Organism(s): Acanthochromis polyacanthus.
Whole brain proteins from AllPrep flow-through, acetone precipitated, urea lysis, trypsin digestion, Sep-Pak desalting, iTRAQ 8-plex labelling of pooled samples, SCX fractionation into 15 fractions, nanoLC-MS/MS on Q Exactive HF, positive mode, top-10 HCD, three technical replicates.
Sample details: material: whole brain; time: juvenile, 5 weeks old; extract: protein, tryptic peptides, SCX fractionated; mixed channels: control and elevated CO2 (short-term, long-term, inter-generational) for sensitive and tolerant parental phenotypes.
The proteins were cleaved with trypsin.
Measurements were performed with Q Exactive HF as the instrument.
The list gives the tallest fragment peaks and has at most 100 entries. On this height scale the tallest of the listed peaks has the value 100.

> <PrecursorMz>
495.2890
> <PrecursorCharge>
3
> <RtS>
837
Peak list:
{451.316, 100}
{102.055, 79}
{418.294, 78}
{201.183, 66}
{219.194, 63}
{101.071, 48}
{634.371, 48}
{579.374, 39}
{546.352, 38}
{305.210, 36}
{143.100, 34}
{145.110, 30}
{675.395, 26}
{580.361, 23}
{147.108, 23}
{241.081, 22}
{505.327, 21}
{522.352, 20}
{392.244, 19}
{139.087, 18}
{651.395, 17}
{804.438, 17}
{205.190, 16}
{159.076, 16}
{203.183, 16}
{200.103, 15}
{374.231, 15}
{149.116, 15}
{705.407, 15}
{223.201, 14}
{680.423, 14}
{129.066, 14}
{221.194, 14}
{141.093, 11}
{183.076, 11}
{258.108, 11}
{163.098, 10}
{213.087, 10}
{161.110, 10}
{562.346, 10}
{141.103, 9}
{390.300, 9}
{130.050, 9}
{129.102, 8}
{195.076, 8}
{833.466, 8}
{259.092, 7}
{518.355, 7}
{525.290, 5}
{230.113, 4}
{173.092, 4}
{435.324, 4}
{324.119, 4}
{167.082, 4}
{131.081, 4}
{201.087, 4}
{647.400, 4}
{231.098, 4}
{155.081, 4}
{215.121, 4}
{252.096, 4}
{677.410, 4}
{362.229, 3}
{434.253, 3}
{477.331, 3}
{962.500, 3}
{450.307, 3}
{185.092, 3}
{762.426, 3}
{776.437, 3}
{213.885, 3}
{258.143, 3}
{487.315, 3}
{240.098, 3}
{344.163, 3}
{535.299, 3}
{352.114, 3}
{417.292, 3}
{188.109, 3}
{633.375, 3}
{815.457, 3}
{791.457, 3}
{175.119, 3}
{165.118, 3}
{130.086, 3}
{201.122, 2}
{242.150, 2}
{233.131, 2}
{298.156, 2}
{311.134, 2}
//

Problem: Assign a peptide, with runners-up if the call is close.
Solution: [+304.2054]-LQEETGAK[+304.2054]
P(correct): 98%

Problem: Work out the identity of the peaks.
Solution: 451.316 y1; 102.055 imm(E); 418.294 b1; 101.071 imm(Q); 579.374 y3; 546.352 b2; 305.210 intact tag; 675.395 b3; 505.327 y2-17; 522.352 y2; 804.438 b4; 680.423 y4; 562.346 y3-17; 390.300 a1; 518.355 a2; 230.113 int(TGA); 647.400 a3; 962.500 b6; 776.437 a4; 791.457 y5-18

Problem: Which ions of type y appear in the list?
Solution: y1, y2, y3 and y4.

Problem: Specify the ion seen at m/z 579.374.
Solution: The m/z 579.374 peak is y3, meaning the last 3 residues (GAK), charge 1+.

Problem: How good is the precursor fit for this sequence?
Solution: The calculated m/z equals 495.2907; accordingly, the error equals -3.5 ppm.